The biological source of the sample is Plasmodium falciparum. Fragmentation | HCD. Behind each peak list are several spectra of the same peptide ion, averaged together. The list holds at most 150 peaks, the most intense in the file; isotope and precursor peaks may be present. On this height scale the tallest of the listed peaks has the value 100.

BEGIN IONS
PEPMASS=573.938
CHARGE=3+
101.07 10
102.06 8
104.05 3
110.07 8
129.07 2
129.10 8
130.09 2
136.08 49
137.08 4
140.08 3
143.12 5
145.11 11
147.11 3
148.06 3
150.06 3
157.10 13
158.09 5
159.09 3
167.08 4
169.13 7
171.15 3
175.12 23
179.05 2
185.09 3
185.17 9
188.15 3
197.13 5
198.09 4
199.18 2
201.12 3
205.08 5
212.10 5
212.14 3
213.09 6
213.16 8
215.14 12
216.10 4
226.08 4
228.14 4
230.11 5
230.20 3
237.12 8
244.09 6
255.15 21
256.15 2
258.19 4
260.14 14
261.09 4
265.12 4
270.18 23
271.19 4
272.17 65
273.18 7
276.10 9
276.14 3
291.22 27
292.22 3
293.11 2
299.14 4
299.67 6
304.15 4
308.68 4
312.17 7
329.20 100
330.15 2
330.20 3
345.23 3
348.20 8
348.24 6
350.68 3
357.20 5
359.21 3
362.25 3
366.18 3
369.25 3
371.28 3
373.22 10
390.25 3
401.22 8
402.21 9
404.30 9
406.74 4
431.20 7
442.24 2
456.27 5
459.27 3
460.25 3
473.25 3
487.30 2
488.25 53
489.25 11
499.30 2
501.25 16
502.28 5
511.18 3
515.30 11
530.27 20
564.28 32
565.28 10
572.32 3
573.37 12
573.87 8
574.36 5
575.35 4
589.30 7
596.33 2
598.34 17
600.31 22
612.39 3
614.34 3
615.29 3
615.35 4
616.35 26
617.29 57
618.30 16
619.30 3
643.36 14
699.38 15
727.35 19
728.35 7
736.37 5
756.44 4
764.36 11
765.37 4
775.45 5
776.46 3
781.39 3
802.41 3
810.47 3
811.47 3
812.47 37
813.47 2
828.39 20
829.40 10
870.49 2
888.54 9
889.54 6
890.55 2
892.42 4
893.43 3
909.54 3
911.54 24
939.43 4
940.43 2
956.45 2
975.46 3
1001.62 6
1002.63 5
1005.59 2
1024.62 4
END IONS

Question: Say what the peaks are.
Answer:
y1 +R	175.12
y2 +P	272.17
y3 +E	401.22
y4 +Y	564.28
y5 +Y	727.35
y6 +T	828.39
y7 +Q	956.45
b1 +(itraq4)-D	260.14
b2 +L	373.22
b3 +D	488.25
b4 +E	617.29
b5 +F	764.36
b6 +Q	892.42
y1-NH3	158.09
y2-NH3	255.15
y7-NH3	939.43
b7-H2O	975.46
a2	345.23
a3	460.25
a4	589.30
a5	736.37
immonium Q	101.07
immonium E	102.06
immonium Y	136.08
cleaved tag	145.11
immonium Y+i	137.08
y2-NH3+i	256.15
y2+i	273.18
b3+i	489.25
y4+i	565.28
b4+i	618.30
b4+2i	619.30
y5+i	728.35
b5+i	765.37
y6+i	829.40
b6+i	893.43
y7-NH3+i	940.43

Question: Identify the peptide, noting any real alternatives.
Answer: (itraq4)-DLDEFQTYYEPR
Probability correct: 99%

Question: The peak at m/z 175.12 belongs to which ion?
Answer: m/z 175.12, ion y1, the last residue (R), charge 1+.

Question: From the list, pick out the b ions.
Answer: b1, b2, b3, b4, b5 and b6.

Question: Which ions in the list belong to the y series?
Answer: y1, y2, y3, y4, y5, y6 and y7.